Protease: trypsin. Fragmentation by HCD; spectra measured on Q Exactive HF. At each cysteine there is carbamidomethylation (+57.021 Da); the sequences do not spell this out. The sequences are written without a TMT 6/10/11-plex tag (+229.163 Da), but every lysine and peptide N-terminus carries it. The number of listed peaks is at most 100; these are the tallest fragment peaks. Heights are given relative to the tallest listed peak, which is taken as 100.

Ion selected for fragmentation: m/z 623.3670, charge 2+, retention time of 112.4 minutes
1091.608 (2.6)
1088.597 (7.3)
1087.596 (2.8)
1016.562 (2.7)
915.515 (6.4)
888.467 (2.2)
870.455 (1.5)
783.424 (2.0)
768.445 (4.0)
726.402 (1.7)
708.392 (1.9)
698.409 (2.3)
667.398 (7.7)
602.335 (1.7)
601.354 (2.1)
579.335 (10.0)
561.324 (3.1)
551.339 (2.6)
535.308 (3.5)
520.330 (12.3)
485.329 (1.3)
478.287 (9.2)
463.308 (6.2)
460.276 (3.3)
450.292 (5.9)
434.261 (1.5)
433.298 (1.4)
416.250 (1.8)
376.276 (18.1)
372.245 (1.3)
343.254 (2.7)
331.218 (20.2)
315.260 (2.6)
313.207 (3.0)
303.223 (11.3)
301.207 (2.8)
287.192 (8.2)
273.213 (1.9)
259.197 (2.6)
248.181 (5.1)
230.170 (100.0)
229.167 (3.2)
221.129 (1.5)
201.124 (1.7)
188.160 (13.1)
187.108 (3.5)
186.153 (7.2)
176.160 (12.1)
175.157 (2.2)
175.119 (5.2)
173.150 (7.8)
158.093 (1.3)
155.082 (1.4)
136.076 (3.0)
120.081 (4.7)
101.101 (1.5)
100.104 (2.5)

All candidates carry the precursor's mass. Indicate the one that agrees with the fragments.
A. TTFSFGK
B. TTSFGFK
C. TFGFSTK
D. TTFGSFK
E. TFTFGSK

E, TFTFGSK. Matched b and y ions per candidate: 7 for A, 4 for B, 7 for C, 6 for D and 12 for E.

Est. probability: 99%
Peak labels:
  120.081 imm F
  230.170 cleaved tag
  303.223 a1+
  331.218 b1+
  376.276 y1+
  450.292 a2+
  460.276 b2-H2O+
  463.308 y2+
  478.287 b2+
  520.330 y3+
  551.339 a3+
  561.324 b3-H2O+
  579.335 b3+
  667.398 y4+
  698.409 a4+
  708.392 b4-H2O+
  726.402 b4+
  768.445 y5+
  783.424 b5+
  870.455 b6+
  915.515 y6+